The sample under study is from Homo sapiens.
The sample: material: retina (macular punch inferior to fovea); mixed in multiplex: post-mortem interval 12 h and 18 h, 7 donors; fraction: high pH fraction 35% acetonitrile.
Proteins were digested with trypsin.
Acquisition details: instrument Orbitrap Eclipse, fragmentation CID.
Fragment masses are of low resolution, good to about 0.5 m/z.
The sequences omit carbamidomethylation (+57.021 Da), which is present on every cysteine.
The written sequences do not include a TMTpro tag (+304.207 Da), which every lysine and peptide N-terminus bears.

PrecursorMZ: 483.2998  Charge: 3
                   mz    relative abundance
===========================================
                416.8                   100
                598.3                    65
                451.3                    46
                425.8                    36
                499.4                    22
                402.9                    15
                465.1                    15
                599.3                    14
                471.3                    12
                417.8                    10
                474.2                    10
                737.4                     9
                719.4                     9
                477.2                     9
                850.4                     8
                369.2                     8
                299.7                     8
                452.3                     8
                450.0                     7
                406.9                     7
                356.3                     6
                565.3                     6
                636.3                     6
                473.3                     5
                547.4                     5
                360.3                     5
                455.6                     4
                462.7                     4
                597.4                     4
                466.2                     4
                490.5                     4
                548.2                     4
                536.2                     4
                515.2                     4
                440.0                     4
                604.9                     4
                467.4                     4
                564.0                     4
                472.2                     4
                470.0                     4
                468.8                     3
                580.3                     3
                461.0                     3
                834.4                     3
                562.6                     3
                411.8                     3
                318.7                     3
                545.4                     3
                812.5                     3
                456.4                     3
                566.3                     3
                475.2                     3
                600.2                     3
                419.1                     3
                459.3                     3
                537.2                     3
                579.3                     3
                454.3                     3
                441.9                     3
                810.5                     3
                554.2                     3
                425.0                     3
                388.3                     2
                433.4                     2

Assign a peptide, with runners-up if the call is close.
* M(+15.99)LATLFK (99%)

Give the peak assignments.
y2^2+ (299.7), b4^2+ (369.2), b5-H2O^2+ (416.8), b5^2+ (425.8), y1 (451.3), b2 (565.3), b2 isotope (566.3), y2-H2O (580.3), y2 (598.3), y2 isotope (599.3), b3 (636.3), b4-H2O (719.4), b4 (737.4), y4 (812.5), b5 (850.4)

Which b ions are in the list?
b2, b3, b4 and b5.

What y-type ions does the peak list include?
y1, y2 and y4.

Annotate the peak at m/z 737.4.
For m/z 737.4, the assignment is b4: the first 4 residues (MLAT), charge 1+.

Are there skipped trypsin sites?
No missed sites.